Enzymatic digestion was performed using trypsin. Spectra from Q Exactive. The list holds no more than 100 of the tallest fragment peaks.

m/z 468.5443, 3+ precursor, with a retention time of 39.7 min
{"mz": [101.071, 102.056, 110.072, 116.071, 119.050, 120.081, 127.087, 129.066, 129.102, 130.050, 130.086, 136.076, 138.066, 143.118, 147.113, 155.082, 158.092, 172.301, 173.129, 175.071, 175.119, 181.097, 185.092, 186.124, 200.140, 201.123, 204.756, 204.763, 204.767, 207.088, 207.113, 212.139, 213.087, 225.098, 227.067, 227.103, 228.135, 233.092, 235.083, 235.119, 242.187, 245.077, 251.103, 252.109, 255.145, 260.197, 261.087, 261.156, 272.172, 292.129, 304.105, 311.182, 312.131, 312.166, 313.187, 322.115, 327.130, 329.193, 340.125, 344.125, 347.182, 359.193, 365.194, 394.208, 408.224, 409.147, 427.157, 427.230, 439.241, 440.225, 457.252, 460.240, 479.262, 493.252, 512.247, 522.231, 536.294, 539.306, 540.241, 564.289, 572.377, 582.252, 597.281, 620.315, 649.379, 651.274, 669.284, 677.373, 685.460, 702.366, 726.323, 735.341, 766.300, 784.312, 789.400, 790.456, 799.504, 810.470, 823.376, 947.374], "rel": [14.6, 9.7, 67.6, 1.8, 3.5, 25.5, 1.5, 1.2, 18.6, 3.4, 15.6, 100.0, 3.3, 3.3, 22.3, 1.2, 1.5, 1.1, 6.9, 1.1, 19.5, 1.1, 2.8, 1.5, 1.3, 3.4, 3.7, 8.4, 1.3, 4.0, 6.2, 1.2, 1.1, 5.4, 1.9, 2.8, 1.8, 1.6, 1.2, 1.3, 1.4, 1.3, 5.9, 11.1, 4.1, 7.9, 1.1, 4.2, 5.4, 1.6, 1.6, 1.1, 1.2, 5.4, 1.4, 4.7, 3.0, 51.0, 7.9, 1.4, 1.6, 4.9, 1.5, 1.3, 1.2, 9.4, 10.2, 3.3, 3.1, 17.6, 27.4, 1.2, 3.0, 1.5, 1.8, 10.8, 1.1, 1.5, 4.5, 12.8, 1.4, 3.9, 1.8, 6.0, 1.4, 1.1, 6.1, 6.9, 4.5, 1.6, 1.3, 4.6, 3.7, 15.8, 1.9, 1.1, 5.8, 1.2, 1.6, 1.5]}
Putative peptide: DSHSIEDYQGPR (0.99)
Modified residues: none
Elemental formula: C58H86N18O23
Theoretical neutral mass: 1402.6113 Da
Matched intensity: 64%
Backbone bonds with an ion: 9 of 11
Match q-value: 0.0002
Measured neutral mass: 1402.611 Da
Order not shown by the fragments: D1-H3
Peak labels: 101.071 imm(Q), 102.056 imm(E), 110.072 imm(H), 127.087 internal GP-CO, 136.076 imm(Y), 155.082 internal GP, 158.092 y1-NH3, 173.129 internal SI-CO, 175.071 a2, 175.119 y1, 201.123 internal SI, 207.088 internal SH-H2O, 225.098 internal SH, 227.067 internal ED-H2O, 245.077 internal ED, 255.145 y2-NH3, 272.172 y2, 292.129 internal YQ, 311.182 y3-H2O, 312.131 a3, 312.166 y3-NH3, 322.115 b3-H2O, 329.193 y3, 340.125 b3, 409.147 b4-H2O, 427.157 b4, 439.241 y4-H2O, 440.225 y4-NH3, 457.252 y4, 512.247 a5, 522.231 b5-H2O, 540.241 b5, 620.315 y5, 651.274 b6-H2O, 669.284 b6, 735.341 y6, 766.300 b7-H2O, 784.312 b7, 947.374 b8